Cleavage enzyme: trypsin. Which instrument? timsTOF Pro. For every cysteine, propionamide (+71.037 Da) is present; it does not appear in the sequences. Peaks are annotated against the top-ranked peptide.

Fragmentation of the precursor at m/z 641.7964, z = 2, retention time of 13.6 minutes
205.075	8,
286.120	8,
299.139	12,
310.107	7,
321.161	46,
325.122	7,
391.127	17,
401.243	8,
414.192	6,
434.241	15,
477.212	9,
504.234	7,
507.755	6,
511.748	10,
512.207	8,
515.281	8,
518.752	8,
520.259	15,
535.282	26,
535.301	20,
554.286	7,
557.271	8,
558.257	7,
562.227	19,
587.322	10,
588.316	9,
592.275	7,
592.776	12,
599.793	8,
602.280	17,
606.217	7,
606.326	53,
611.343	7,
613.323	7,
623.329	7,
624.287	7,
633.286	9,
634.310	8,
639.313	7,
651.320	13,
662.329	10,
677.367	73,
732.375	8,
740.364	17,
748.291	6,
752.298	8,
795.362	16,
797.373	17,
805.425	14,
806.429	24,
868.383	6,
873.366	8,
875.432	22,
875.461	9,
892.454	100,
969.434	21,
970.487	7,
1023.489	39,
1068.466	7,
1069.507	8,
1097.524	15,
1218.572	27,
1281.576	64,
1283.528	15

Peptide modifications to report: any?
Yes, the peptide bears oxidation on M4.

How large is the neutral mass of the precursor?
That works out to 1281.578 Da: (m/z − 1.00728) × 2.

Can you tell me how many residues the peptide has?
The peptide has 12 residues.

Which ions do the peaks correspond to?
y8	892.454
y6	677.367
y5	606.326
y2	321.161
y4	535.282
y8-NH3	875.432
b4	391.127
y3	434.241
y7	805.425
y5-H2O	588.316
parent-NH3++	633.286
b6	606.217
b8	748.291

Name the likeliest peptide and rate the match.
{"GEGM[Oxidation]SQAATICK": "firm, 99%"}

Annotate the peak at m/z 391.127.
mz=391.127; ion=b4; description=the first 4 residues (GEGM), charge 1+

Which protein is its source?
Fumarylacetoacetase (FAH, P16930), residues 305 to 316.

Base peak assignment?
m/z 892.454 corresponds to y8, i.e. the last 8 residues (SQAATICK), charge 1+.